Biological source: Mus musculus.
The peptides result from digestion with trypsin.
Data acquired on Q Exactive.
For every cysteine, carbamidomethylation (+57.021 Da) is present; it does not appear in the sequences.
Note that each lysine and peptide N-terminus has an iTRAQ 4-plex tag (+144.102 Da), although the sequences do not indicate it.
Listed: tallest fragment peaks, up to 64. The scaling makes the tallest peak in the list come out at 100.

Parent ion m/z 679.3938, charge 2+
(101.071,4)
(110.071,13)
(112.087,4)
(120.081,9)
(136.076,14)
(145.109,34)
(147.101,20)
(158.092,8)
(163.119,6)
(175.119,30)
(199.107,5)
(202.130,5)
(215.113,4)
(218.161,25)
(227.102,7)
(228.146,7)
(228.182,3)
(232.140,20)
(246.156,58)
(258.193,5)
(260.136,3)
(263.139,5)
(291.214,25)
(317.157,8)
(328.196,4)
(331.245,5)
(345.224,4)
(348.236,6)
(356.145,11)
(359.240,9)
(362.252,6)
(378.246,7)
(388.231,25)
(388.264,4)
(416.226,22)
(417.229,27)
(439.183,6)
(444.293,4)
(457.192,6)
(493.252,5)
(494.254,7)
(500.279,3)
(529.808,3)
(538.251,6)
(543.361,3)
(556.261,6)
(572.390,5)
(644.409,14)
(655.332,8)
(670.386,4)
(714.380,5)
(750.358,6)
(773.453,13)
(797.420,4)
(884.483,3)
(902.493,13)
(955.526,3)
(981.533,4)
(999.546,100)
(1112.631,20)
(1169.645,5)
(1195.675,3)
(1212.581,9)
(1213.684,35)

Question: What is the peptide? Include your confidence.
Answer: {"TLPEETVVIGR": 0.99}

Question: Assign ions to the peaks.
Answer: 175.119 = y1 | 232.140 = y2 | 345.224 = y3 | 444.293 = y4 | 543.361 = y5 | 644.409 = y6 | 773.453 = y7 | 902.493 = y8 | 999.546 = y9 | 500.279 = y9^2 | 1112.631 = y10 | 246.156 = b1 | 359.240 = b2 | 714.380 = b5 | 158.092 = y1-17 | 215.113 = y2-17 | 328.196 = y3-17 | 884.483 = y8-18 | 981.533 = y9-18 | 797.420 = b6-18 | 218.161 = a1 | 331.245 = a2 | 670.386 = precursor-18^2 | 199.107 = int(PE-28) | 227.102 = int(PE) | 356.145 = int(PEE) | 457.192 = int(PEET) | 556.261 = int(PEETV) | 655.332 = int(PEETVV) | 112.087 = imm(R-17) | 145.109 = intact tag

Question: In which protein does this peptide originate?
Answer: F-box only protein 6 (Fbxo6, Q9QZN4), residues 261 to 271.

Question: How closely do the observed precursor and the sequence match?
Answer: theoretical_mz=679.3940; error=-0.3 ppm.

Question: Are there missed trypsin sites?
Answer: Count: 0.